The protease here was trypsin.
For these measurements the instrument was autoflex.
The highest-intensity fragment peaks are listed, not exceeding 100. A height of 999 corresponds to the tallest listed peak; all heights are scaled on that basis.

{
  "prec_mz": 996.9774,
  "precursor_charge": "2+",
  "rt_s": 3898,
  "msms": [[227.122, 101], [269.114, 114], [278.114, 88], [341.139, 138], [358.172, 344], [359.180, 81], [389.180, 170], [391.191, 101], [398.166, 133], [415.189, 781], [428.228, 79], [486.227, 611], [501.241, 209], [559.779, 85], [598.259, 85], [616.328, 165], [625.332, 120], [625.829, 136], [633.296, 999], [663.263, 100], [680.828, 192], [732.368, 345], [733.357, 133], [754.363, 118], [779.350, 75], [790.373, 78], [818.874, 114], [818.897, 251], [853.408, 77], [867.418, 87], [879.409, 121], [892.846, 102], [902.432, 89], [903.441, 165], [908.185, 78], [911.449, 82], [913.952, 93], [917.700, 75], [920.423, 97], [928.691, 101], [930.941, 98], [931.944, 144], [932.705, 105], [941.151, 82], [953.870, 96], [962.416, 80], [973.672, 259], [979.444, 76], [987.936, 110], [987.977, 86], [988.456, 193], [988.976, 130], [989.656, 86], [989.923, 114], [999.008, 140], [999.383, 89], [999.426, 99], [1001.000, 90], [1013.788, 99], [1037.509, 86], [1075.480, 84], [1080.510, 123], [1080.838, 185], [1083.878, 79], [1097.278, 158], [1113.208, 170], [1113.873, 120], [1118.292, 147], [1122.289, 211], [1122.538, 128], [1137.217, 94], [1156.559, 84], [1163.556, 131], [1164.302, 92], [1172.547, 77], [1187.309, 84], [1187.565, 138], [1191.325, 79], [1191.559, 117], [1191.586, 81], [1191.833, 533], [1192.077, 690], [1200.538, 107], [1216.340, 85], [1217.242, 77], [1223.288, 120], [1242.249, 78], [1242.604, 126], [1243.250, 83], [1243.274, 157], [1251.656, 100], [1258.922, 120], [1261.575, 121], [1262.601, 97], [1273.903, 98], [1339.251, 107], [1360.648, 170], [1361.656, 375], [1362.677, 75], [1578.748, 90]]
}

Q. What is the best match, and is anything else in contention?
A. {"QYLVFHDGDSVVFAGPAGN": "95%"}

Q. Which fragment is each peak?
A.
m/z 358.172: y4
m/z 398.166: y5-NH3
m/z 415.189: y5
m/z 486.227: y6
m/z 633.296: y7
m/z 680.828: b12²⁺
m/z 732.368: y8
m/z 754.363: b13²⁺
m/z 902.432: b17²⁺
m/z 903.441: b7
m/z 930.941: b18²⁺
m/z 987.977: parent-H2O²⁺
m/z 988.456: parent-NH3²⁺
m/z 1075.480: b9
m/z 1261.575: b11
m/z 1360.648: b12
m/z 1578.748: b14